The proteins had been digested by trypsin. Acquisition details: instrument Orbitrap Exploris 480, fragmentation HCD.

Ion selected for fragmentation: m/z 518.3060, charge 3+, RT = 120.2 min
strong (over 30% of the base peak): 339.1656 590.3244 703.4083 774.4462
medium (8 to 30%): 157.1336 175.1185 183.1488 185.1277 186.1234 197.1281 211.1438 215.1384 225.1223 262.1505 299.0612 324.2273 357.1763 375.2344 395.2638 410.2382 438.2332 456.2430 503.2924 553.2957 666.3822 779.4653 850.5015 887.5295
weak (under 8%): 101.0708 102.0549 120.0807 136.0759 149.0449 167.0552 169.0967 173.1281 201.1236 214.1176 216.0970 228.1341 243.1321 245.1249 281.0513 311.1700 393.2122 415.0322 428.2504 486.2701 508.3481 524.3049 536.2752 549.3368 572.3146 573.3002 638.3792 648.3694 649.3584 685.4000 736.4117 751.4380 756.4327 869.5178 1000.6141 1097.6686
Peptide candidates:
* ELNVPIIALSQLSR (confidence 99%)
Molecular formula: C69H121N19O21
Intensity explained: 91%
Backbone bonds with an ion: 12 of 13
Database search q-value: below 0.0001
Precursor neutral mass: 1551.896 Da
Interpreted peaks:
- 101.0708: immonium Q
- 102.0549: a1
- 157.1336: int. IA-28
- 173.1281: int. LS-28
- 175.1185: y1
- 183.1488: int. PI-28
- 185.1277: int. IA
- 186.1234: int. NV-28
- 197.1281: int. VP
- 201.1236: int. LS
- 211.1438: int. PI
- 214.1176: int. NV
- 215.1384: a2
- 216.0970: int. SQ
- 225.1223: b2-18
- 228.1341: int. LN
- 243.1321: b2
- 245.1249: y2-17
- 262.1505: y2
- 311.1700: int. NVP
- 324.2273: int. PII
- 339.1656: b3-18
- 357.1763: b3
- 375.2344: y3
- 395.2638: int. PIIA
- 428.2504: a4
- 438.2332: b4-18
- 456.2430: b4
- 486.2701: y4-17
- 503.2924: y4
- 508.3481: int. PIIAL
- 536.2752: b5-17
- 549.3368: y10^2
- 553.2957: b5
- 572.3146: y5-18
- 573.3002: y5-17
- 590.3244: y5
- 648.3694: b6-18
- 649.3584: b6-17
- 666.3822: b6
- 685.4000: y6-18
- 703.4083: y6
- 756.4327: y7-18
- 774.4462: y7
- 779.4653: b7
- 850.5015: b8
- 869.5178: y8-18
- 887.5295: y8
- 1000.6141: y9
- 1097.6686: y10